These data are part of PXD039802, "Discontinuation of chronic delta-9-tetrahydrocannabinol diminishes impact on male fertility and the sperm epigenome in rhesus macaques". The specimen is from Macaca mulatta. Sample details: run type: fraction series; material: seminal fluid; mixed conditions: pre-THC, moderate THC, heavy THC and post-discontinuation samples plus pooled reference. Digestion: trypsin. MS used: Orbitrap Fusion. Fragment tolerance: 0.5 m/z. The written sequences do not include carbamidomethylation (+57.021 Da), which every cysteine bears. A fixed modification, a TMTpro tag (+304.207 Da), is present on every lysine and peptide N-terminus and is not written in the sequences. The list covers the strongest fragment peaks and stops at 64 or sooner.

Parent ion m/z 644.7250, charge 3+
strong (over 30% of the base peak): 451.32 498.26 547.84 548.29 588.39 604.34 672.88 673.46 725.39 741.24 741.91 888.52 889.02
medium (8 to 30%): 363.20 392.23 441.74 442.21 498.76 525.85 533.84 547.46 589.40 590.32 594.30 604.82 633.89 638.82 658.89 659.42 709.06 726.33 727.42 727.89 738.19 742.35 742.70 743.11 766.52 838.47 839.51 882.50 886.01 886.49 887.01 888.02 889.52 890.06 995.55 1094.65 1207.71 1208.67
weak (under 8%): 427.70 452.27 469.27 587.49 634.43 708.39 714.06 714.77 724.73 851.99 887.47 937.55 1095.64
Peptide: GHFHVIVIHHK
Probability: 99%
Modifications: only the fixed ones; Theoretical neutral mass: 1931.1503 Da; Precursor error: +1.5 ppm; Bonds covered: 7 of 10; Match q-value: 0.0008; Precursor neutral mass: 1931.153 Da; Residues whose order the peaks leave open: G1-H4
Ions assigned: 363.20 -> y3^2; 392.23 -> b4^2; 441.74 -> b5^2; 451.32 -> y1; 452.27 -> y1 13C; 469.27 -> y5^2; 498.26 -> b6^2; 525.85 -> y6^2; 547.84 -> b7^2; 588.39 -> y2; 589.40 -> y2 13C; 604.34 -> b8^2; 638.82 -> p-18^3; 672.88 -> b9^2; 725.39 -> y3; 726.33 -> y3 13C; 741.24 -> b10^2; 838.47 -> y4; 839.51 -> y4 13C; 882.50 -> b5; 937.55 -> y5; 995.55 -> b6; 1094.65 -> b7; 1095.64 -> b7 13C; 1207.71 -> b8; 1208.67 -> b8 13C